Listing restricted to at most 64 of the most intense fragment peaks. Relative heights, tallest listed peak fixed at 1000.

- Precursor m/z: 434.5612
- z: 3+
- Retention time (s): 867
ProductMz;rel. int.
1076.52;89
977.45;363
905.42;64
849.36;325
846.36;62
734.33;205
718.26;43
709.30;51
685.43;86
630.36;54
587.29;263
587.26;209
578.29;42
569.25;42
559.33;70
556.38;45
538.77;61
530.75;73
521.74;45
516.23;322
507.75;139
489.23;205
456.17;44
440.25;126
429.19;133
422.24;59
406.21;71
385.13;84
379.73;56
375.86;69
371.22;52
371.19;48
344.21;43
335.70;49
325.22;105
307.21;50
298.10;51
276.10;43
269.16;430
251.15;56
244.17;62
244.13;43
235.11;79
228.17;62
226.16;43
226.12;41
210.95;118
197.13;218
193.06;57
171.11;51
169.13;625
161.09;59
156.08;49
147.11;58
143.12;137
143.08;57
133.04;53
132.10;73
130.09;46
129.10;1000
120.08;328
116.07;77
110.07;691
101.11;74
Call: KPVKDFASC(+57.02)HL
Conf.: high, 99%
Modifications: carbamidomethylation on C9; Molecular formula: C58H92N16O16S; Intensity explained: 64%; Bond coverage: 10 of 10; Peptide ends: one end was not made by the enzyme; Order not fixed by the main ion series: none
Assignments:
132.10: y1
269.16: y2
429.19: y3
516.23: y4
587.26: y5
734.33: y6
849.36: y7
977.45: y8
489.23: y8 2+
1076.52: y9
538.77: y9 2+
587.29: y10 2+
226.16: b2
325.22: b3
251.15: y2-H2O
569.25: y5-H2O
578.29: y10-H2O 2+
307.21: b3-H2O
101.11: a1
169.13: int. PV-CO
197.13: int. PV
228.17: int. VK
244.13: int. KD
298.10: int. C(+57.02)H
385.13: int. SC(+57.02)H
440.25: int. PVKD
456.17: int. ASC(+57.02)H
110.07: imm. H
120.08: imm. F
133.04: imm. C(cam)

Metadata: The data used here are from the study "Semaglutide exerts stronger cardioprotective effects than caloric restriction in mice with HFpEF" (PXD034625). The sample was taken from Mus musculus. Sample conditions: material: blood plasma. Proteolysis: trypsin. MS2 fragmentation method: HCD.